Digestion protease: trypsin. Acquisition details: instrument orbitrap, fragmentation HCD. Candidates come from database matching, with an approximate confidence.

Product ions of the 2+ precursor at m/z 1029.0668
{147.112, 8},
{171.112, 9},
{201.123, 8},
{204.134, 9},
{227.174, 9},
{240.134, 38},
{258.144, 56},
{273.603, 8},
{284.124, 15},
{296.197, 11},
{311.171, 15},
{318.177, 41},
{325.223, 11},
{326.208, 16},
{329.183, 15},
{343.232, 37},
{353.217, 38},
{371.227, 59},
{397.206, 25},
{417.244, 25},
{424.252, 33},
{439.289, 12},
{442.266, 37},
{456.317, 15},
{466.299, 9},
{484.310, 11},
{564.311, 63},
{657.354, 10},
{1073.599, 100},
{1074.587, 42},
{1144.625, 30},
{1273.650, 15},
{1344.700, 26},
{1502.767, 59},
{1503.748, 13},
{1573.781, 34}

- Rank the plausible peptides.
  LGSLLAGTAEAPGELIFVNGK (99%)

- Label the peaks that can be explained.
  1073.599 [y10], 564.311 [y5], 1502.767 [y15], 371.227 [b4], 258.144 [b3], 318.177 [y3], 353.217 [b4-H2O], 240.134 [b3-H2O], 343.232 [a4], 1144.625 [y11], 1344.700 [y13], 417.244 [y4], 397.206 [internal PGEL], 284.124 [internal PGE], 456.317 [a5], 484.310 [b5], 657.354 [internal PGELIF], 466.299 [b5-H2O], 171.112 [b2], 227.174 [internal LL], 204.134 [y2], 147.112 [y1], 201.123 [internal SL]

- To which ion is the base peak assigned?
  The peak at m/z 1073.599 is y10: the last 10 residues (PGELIFVNGK), charge 1+.

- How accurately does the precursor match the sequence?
  The computed m/z is 1029.0675; the error is therefore -0.7 ppm.